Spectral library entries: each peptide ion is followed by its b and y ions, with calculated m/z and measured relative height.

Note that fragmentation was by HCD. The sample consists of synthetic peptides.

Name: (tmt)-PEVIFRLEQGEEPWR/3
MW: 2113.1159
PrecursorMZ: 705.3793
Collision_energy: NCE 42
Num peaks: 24
175.1190 97 y1
361.1983 5 y2
456.2656 55 b2
458.2510 100 y3
486.2974 16 b6++
555.3340 62 b3
587.2936 20 y4
607.3608 15 b8++
650.3256 3 y10++
668.4180 48 b4
671.3900 10 b9++
699.9008 13 b10++
716.3362 5 y5
723.8599 3 y11++
764.4221 36 b11++
773.3577 21 y6
780.4019 4 y12++
828.9434 26 b12++
829.9361 21 y13++
877.4697 4 b13++
894.4574 5 y14++
901.4163 15 y7
1030.4589 12 y8
1143.5430 17 y9

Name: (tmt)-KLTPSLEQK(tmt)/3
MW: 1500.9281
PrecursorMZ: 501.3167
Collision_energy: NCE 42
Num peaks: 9
358.2652 11 b1
376.2757 100 y1
471.3492 61 b2
504.3343 38 y2
572.3969 31 b3
633.3769 32 y3
746.4610 11 y4
756.4817 11 b5
833.4930 14 y5

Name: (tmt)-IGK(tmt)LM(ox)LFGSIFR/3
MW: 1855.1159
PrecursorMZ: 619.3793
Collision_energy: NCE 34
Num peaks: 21
175.1190 100 y1
322.1874 9 y2
343.2543 38 b1
379.2704 31 b3++
400.2757 6 b2
435.8125 41 b4++
509.3302 31 b5++
522.3035 6 y4
565.8722 28 b6++
579.3250 28 y5
639.4064 12 b7++
667.9172 19 b8++
711.4332 78 b9++
726.3933 38 y6
728.9310 3 y10++
757.4418 28 y11++
767.9752 22 b10++
839.4774 28 y7
841.5094 25 b11++
986.5128 3 y8
1099.5969 3 y9

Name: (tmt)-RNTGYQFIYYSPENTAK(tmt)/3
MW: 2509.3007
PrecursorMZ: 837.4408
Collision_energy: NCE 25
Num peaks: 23
376.2757 15 y1
444.7531 57 y6++
447.3128 17 y2
475.2563 10 b6++
488.2691 20 y7++
548.3605 14 y3
548.7905 31 b7++
605.3325 64 b8++
651.3324 4 y9++
662.4034 17 y4
686.8642 79 b9++
768.3959 64 b10++
791.4460 10 y5
811.9119 100 b11++
888.4988 82 y6
924.9595 11 b13++
975.5308 35 y7
981.9810 7 b14++
1032.5049 6 b15++
1138.5941 15 y8
1209.6577 6 b8
1301.6575 10 y9
1622.8164 5 b11

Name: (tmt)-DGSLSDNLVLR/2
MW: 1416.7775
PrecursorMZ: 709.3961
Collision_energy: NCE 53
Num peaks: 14
175.1190 100 y1
288.2030 15 y2
345.1971 43 b1
387.2714 7 y3
402.2186 23 b2
489.2506 66 b3
500.3555 4 y4
602.3347 24 b4
614.3984 16 y5
689.3668 11 b5
804.3937 54 b6
816.4574 1 y7
918.4366 20 b7
1073.5950 2 y10

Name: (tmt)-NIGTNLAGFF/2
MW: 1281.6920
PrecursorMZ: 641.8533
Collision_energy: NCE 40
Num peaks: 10
166.0863 18 y1
313.1547 10 y2
344.2131 20 b1
457.2972 20 b2
514.3187 16 b3
615.3663 17 b4
729.4092 100 b5
842.4933 25 b6
913.5305 16 b7
970.5519 21 b8